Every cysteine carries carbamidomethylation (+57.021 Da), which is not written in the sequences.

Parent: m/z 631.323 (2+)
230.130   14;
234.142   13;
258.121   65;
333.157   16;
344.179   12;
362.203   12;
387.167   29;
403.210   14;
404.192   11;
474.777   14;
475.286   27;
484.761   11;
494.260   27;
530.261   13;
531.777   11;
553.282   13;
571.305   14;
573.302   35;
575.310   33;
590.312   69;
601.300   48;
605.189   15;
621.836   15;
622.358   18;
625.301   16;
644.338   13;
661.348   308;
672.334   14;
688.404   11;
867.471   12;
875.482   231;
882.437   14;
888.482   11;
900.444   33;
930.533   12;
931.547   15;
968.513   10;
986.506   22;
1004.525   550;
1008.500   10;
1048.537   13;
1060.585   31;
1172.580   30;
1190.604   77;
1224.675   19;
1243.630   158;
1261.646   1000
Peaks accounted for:
y3 +NTK 362.203
y4 +I 475.286
y5 +D 590.312
y6 +A 661.348
y7 +K[+86.0368] 875.482
y8 +E 1004.525
y9 +W 1190.604
b2 +AW 258.121
b3 +E 387.167
b4 +K[+86.0368] 601.300
b5 +A 672.334
b7 +DI 900.444
y8-H2O 986.506
b7-H2O 882.437
a2 230.130
a4 573.302
a5 644.338
precursor 1261.646
internal EK[+86.0368] 344.179
internal WEK[+86.0368] 530.261
Match: AWEK[+86.0368]ADINTK
Match probability: 90%
PTMs: hydroxyisobutyrylation on K4 | Formula: C56H88N14O19 | Share of listed intensity explained: 82% | Bond coverage: 7 of 9 | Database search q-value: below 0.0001 | Residues whose order the peaks leave open: N8-K10

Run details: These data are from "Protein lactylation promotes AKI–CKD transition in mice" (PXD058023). Organism: Mus musculus. Conditions of this sample: material: kidney. For digestion, trypsin was used. Data acquired on timsTOF Pro. Fragment m/z values are singly charged equivalents where a charge could be assigned, and as recorded otherwise.